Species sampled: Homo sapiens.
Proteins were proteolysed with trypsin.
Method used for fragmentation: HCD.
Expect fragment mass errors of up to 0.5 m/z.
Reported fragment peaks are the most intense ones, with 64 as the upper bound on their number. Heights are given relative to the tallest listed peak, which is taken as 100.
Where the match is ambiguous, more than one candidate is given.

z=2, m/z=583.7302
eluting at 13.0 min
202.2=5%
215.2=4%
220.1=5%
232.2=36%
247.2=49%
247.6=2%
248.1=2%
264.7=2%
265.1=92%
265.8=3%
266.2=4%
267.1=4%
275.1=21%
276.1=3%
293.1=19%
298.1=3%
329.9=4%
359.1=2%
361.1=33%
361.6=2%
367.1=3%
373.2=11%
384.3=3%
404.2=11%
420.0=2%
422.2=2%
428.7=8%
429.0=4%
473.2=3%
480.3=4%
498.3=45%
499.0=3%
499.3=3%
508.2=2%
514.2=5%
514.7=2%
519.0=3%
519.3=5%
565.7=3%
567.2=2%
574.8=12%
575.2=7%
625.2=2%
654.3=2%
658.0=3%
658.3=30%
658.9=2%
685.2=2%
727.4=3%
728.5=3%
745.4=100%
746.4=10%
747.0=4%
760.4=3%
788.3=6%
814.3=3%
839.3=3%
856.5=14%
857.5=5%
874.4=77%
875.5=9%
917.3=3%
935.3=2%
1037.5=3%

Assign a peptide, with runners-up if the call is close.
  EYESC(cam)HEGR [0.99]

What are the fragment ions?
  232.2 y2+
  361.1 y3+
  498.3 y4+
  658.3 y5+
  745.4 y6+
  373.2 y6++
  874.4 y7+
  1037.5 y8+
  519.3 y8++
  293.1 b2+
  422.2 b3+
  935.3 b7+
  215.2 y2-NH3+
  480.3 y4-H2O+
  727.4 y6-H2O+
  275.1 b2-H2O+
  404.2 b3-H2O+
  788.3 b6-H2O+
  917.3 b7-H2O+
  265.1 a2+
  574.8 precursor-H2O++
  746.4 y6+ 13C
  875.5 y7+ 13C